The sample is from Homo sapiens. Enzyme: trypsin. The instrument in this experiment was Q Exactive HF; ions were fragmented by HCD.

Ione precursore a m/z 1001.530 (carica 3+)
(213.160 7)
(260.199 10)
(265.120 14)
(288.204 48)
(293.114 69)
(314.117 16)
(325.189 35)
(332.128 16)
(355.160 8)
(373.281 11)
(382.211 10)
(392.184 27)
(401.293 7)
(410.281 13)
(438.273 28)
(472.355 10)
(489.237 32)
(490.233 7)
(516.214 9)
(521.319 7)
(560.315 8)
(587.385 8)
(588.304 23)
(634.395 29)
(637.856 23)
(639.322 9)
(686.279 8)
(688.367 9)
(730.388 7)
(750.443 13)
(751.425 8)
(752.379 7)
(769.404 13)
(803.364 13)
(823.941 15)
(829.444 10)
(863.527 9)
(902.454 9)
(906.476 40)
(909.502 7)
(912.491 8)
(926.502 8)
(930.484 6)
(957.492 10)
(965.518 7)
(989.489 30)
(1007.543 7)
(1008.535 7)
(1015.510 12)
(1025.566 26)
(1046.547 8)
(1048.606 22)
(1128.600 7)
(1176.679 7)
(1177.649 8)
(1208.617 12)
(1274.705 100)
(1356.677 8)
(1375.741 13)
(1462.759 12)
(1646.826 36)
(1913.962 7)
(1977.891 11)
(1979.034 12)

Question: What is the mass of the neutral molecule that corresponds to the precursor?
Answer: The neutral mass is 3001.568 Da, from (m/z − 1.00728) × 3.

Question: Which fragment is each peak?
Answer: VL internal at 213.160; y2 at 260.199; a2 at 265.120; b2 at 293.114; PSM[+15.9949]-H2O internal at 314.117; PLN internal at 325.189; PSM[+15.9949] internal at 332.128; y3 at 373.281; b3 at 392.184; PLNI internal at 438.273; y4 at 472.355; b4 at 489.237; PSM[+15.9949]PS internal at 516.214; y5 at 587.385; b5 at 588.304; PVPLNI internal at 634.395; y11++ at 637.856; y6 at 750.443; y15++ at 823.941; y7 at 863.527; b8 at 912.491; y18++ at 989.489; b9-H2O at 1007.543; b9-NH3 at 1008.535; b9 at 1025.566; y9 at 1048.606; y10 at 1177.649; y11 at 1274.705; b12 at 1356.677; y12 at 1375.741

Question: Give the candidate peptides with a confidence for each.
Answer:
#1 YEVPVPLNIPSM[+15.9949]PSSTPEGQLYDVLIK: 0.99